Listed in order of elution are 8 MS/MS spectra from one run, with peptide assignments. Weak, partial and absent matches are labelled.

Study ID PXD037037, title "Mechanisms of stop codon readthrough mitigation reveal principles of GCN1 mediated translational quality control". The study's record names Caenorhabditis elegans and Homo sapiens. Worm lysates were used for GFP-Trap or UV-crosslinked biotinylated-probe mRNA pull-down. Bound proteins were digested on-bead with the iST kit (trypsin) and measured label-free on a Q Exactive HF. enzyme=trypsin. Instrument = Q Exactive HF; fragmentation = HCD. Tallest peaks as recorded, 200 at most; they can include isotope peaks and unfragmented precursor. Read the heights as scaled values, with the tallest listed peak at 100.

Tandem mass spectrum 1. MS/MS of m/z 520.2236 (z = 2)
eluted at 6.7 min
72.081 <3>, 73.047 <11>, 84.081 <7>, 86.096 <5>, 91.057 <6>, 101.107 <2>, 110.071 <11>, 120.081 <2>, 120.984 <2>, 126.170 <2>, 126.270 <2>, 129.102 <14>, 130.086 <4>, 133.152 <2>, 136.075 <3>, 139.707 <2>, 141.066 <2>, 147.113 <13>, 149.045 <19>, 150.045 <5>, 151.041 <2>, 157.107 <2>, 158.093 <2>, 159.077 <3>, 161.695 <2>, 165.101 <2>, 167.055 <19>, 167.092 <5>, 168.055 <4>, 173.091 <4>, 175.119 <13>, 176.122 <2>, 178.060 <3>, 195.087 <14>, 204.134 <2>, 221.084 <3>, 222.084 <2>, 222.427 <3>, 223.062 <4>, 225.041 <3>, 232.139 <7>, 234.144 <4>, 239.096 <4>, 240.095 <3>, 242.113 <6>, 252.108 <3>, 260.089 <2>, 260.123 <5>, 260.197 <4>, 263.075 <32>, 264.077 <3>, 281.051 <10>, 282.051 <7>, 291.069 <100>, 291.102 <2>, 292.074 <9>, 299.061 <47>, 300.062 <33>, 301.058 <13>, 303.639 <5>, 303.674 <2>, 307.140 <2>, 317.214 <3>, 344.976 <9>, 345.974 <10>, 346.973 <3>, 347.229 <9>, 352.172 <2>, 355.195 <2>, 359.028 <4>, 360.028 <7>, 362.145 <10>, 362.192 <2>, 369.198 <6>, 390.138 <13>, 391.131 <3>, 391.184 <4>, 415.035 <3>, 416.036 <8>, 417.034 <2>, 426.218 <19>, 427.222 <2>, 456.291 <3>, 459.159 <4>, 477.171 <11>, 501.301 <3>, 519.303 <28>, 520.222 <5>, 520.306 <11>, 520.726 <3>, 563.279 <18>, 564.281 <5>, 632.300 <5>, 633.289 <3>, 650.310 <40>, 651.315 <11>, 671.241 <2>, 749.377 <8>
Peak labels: nothing assigned
Sequences that fit: unidentified

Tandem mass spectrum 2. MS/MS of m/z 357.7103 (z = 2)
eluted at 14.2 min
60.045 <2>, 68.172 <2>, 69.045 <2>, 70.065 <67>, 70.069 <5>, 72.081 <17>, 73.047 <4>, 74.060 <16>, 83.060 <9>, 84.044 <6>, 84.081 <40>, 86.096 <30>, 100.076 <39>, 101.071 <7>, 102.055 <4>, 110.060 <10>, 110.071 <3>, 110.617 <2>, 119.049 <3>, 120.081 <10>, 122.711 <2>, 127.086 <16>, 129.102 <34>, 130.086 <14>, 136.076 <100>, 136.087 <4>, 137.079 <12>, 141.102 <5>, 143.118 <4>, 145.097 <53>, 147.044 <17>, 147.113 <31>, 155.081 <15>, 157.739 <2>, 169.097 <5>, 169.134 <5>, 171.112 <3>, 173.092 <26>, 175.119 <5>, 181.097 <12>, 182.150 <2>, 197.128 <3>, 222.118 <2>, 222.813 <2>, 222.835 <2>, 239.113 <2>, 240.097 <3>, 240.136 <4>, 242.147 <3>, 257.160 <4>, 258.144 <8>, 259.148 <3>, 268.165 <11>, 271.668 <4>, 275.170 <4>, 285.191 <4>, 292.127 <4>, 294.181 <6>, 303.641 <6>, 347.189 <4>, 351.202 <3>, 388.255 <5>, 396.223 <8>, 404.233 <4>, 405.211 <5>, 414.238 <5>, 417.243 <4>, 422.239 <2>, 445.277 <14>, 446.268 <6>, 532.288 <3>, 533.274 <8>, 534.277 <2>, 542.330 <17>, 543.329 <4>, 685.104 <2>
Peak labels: y(1) +K at 147.113, y(2) +Q at 275.170, y(3) +L at 388.255, y(4) +G at 445.277, y(5) +P at 542.330, y(5)^2 at 271.668, b(2) +AT at 173.092, y(1)-18 at 129.102, y(1)-17 at 130.086, y(2)-18 at 257.160, y(2)-17 at 258.144, b(2)-18 at 155.081, b(5)-18 at 422.239, a(2) at 145.097, a(3) at 242.147, PGL internal at 268.165, PGLQ internal at 396.223, immonium P at 70.065, immonium T at 74.060, immonium Q-17 at 84.044, immonium K-17 at 84.081, immonium L/I at 86.096, immonium Q at 101.071, y(2)-17 isotope at 259.148, y(5) isotope at 543.329
Sequences that fit:
1. ATPGLQK [favoured]

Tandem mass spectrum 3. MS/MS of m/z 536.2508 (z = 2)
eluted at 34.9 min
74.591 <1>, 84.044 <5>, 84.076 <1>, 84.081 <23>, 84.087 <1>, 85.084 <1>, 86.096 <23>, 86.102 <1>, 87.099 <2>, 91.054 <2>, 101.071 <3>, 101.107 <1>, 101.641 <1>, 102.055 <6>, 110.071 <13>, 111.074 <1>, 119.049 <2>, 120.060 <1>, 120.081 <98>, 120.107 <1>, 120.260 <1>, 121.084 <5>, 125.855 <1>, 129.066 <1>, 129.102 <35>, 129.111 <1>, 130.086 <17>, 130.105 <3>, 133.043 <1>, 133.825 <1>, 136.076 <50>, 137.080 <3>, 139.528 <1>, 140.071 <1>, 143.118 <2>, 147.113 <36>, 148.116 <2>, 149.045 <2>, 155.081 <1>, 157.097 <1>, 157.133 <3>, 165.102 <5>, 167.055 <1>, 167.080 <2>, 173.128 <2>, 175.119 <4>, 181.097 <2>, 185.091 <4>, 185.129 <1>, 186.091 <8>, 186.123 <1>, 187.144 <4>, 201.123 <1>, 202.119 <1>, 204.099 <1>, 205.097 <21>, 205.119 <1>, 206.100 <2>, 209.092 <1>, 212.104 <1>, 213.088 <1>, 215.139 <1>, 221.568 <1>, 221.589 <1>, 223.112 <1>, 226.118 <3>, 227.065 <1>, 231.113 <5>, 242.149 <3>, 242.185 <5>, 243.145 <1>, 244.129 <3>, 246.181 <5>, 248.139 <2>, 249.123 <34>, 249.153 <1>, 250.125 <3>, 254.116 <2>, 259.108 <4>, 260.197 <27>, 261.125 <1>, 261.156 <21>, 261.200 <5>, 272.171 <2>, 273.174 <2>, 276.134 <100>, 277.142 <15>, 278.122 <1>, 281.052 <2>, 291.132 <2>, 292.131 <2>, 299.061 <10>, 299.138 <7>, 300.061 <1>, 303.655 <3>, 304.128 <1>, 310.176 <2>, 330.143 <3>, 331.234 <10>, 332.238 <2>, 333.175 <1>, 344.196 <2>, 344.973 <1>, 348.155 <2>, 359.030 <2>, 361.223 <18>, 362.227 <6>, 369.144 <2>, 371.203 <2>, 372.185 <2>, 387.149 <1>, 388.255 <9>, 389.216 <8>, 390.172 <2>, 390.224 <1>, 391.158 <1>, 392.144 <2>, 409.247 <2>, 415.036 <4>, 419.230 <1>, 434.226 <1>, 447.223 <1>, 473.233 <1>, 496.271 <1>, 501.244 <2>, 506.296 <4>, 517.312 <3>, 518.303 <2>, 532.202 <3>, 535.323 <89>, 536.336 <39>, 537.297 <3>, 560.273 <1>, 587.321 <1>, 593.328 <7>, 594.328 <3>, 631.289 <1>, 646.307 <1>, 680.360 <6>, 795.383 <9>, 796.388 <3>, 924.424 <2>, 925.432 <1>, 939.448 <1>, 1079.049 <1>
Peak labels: y(1) +K at 147.113, y(2) +V at 246.181, y(3) +Y at 409.247, y(4) +S at 496.271, y(5) +P at 593.328, y(6) +S at 680.360, y(7) +D at 795.383, y(8) +E at 924.424, b(3) +FED at 392.144, y(1)-18 at 129.102, y(1)-17 at 130.086, b(2)-18 at 259.108, a(2) at 249.123, PSY-18 internal at 330.143, PSY internal at 348.155, DSPS internal at 387.149, PSYV internal at 447.223, immonium E-18 at 84.044, immonium K-17 at 84.081, immonium K at 101.107, immonium E at 102.055, immonium F at 120.081, immonium Y at 136.076, immonium K-17 isotope at 85.084, immonium F isotope at 121.084, y(1)-18 isotope at 130.105, immonium Y isotope at 137.080, y(1) isotope at 148.116, a(2) isotope at 250.125, y(5) isotope at 594.328, y(7) isotope at 796.388, y(8) isotope at 925.432
Sequences that fit:
1. FEDSPSYVK [secure]
Matched intensity: 39%
Backbone bonds with an ion: 8 of 8

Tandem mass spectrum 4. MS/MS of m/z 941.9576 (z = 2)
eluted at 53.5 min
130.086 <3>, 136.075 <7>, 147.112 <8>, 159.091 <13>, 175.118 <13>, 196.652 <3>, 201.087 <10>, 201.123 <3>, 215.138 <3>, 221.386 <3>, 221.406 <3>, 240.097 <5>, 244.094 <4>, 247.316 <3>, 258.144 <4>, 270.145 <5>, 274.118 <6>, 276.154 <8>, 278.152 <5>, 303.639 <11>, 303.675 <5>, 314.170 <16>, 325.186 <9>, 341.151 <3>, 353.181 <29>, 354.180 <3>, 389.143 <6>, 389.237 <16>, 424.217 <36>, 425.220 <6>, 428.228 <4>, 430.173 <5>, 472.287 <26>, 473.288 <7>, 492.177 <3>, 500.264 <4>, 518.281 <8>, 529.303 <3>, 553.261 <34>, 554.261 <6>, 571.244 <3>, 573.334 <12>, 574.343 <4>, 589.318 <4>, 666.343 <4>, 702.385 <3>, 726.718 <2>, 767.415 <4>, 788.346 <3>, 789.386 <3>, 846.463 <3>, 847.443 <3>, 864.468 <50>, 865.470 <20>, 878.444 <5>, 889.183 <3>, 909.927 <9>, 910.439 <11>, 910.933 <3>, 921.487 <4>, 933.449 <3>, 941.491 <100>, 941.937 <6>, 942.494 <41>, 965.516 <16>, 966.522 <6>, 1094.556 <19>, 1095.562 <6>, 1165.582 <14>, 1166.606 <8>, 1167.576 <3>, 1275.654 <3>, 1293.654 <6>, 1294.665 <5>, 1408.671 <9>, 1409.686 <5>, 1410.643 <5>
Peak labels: nothing assigned
Sequences that fit: not identified

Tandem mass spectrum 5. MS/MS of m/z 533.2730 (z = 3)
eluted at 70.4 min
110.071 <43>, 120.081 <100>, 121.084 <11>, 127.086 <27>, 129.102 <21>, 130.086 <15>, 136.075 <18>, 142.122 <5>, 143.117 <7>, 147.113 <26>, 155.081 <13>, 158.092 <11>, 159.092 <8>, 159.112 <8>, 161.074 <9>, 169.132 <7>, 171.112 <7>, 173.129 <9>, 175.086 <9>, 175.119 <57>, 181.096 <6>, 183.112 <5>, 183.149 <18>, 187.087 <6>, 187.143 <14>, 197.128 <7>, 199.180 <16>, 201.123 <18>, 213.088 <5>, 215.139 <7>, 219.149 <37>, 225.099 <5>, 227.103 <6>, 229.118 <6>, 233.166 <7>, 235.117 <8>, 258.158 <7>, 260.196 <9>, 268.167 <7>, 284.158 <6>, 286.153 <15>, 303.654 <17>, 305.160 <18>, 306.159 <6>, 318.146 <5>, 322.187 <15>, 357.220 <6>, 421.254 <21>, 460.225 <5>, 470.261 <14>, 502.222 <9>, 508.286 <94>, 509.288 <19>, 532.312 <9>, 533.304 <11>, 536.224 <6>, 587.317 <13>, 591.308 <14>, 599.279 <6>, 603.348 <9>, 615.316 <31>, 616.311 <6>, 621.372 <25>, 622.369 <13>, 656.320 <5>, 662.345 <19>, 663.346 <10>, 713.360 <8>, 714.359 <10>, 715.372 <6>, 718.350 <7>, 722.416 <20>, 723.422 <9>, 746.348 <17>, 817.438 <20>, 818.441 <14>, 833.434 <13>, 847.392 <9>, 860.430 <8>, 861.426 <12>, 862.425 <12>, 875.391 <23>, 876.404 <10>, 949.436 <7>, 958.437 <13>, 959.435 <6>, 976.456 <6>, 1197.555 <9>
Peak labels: nothing assigned
Sequences that fit: unidentified

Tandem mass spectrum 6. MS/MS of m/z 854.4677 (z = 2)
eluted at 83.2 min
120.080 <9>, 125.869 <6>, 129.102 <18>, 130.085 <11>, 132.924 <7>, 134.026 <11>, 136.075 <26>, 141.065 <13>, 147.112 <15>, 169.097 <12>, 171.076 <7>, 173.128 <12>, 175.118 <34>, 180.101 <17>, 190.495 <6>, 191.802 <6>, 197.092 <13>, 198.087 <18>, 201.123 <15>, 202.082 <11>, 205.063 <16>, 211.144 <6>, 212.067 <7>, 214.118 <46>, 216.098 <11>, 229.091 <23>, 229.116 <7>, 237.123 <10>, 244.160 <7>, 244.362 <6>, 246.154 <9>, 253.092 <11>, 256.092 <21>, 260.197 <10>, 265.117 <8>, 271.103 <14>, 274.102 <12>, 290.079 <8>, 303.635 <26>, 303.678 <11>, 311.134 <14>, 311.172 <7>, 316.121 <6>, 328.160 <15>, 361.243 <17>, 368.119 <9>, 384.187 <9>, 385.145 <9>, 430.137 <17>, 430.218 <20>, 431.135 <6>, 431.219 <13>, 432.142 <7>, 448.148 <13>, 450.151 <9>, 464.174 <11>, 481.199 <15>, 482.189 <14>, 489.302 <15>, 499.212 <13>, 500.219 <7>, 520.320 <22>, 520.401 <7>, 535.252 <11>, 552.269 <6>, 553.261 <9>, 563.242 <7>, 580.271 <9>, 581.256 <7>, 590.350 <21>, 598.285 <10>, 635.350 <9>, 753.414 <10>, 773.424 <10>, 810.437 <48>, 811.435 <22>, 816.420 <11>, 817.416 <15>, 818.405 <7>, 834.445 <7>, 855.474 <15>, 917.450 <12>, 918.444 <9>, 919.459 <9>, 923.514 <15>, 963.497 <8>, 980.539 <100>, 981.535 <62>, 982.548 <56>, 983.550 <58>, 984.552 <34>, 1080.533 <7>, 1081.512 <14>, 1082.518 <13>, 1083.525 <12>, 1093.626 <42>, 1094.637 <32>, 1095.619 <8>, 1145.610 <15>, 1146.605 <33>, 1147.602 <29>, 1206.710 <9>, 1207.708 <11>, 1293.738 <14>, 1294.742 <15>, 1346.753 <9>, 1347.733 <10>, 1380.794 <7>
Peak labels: nothing assigned
Sequences that fit: unidentified

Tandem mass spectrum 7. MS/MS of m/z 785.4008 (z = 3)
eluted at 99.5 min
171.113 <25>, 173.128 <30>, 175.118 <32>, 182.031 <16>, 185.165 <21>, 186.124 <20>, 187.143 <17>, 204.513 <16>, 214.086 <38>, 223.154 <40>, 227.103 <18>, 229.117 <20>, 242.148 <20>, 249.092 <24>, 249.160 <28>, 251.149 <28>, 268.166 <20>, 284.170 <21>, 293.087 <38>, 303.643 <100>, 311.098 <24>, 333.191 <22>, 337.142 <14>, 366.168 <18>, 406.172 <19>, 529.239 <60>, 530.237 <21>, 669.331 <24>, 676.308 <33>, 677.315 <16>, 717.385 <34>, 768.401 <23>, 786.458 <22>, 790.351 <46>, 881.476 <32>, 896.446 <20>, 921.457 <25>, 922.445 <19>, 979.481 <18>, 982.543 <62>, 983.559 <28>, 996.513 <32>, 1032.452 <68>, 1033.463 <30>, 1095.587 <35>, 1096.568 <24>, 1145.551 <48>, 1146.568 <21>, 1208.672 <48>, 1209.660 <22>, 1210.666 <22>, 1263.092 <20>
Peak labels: nothing assigned
Sequences that fit: no peptide assigned

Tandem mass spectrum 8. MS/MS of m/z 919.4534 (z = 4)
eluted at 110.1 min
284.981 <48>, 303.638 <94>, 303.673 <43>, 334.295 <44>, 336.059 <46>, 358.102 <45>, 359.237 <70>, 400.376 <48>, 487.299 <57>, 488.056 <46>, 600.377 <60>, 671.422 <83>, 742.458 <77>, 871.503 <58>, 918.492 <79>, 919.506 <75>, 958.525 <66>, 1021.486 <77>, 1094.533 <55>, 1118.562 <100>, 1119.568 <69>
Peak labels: nothing assigned
Sequences that fit: no confident match